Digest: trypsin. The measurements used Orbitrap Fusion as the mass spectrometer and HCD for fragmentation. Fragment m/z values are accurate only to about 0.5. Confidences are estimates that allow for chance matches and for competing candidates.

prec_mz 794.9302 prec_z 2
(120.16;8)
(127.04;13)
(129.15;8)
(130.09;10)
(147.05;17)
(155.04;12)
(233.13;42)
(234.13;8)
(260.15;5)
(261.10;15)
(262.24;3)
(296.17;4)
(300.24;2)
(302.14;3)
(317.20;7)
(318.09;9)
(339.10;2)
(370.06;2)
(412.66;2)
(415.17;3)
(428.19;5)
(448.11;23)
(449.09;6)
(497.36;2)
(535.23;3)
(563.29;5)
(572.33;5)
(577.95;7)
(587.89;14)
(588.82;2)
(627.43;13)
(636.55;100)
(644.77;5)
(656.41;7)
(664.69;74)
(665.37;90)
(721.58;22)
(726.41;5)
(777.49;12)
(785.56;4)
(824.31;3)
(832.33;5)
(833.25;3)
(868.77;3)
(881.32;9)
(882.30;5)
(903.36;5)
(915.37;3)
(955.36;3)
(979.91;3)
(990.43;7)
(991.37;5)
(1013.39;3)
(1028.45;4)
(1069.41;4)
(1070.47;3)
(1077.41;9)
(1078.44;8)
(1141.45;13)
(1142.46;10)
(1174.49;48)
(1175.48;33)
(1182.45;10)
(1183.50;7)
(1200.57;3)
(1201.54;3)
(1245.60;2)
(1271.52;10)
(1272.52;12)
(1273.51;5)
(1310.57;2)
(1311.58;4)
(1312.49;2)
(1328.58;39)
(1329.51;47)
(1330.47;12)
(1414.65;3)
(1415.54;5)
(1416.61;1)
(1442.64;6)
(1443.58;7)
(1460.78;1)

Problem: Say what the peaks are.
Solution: y1+ = 147.05, y2+ = 260.15, y3+ = 317.20, y4+ = 448.11, y5+ = 563.29, y7+ = 832.33, y8+ = 903.36, y9+ = 990.43, y10+ = 1077.41, y11+ = 1174.49, y11++ = 587.89, y12+ = 1271.52, y13+ = 1328.58, y13++ = 664.69, b2+ = 261.10, b3+ = 318.09, b4+ = 415.17, b11+ = 1141.45, b12+ = 1272.52, b13+ = 1329.51, b14+ = 1442.64, y12-H2O++ = 627.43, y13-H2O+ = 1310.57, a2+ = 233.13, a14+ = 1414.65, y12++ or b12++ = 636.55, y14++ or b14++ = 721.58, y4+ iso1 = 449.09, y7+ iso1 = 833.25, y9+ iso1 = 991.37, y10+ iso1 = 1078.44, b11+ iso1 = 1142.46, y11+ iso1 = 1175.48, b12+ iso1 = 1273.51, b13+ iso1 = 1330.47, b14+ iso1 = 1443.58

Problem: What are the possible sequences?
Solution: FIGPPSSAIRDMGIK
Certainty: 99%